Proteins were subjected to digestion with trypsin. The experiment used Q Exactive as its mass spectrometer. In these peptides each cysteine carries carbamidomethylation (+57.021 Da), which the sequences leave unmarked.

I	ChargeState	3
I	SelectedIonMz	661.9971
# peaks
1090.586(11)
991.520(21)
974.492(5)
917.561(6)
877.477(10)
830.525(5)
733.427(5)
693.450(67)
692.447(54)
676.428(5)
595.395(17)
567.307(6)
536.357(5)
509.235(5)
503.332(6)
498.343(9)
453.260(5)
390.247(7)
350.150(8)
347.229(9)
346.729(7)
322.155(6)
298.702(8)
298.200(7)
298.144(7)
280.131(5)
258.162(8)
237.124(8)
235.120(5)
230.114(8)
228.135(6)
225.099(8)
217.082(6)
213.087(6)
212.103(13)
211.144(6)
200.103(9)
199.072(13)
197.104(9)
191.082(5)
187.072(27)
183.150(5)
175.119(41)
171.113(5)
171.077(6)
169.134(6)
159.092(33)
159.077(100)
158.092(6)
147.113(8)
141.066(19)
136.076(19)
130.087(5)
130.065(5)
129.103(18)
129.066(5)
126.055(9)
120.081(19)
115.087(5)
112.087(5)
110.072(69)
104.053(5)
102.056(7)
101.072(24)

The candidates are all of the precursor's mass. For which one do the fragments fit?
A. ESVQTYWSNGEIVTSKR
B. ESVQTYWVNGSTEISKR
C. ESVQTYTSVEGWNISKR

(B)
Per candidate, the matched b and y ions number 4 for A, 8 for B and 4 for C.

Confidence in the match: confident
Matched peaks:
ion	m/z
y(1)	175.119
immonium W	159.092
immonium Q	101.072
y(9)	991.520
immonium Y	136.076
b(2)-H2O	199.072
y(10)	1090.586
y(8)	877.477
a(1)	102.056
y(3)	390.247
b(3)-H2O	298.144
b(2)	217.082
y(4)	503.332
y(1)-NH3	158.092
y(6)	733.427
immonium R-NH3	112.087
y(9)-NH3	974.492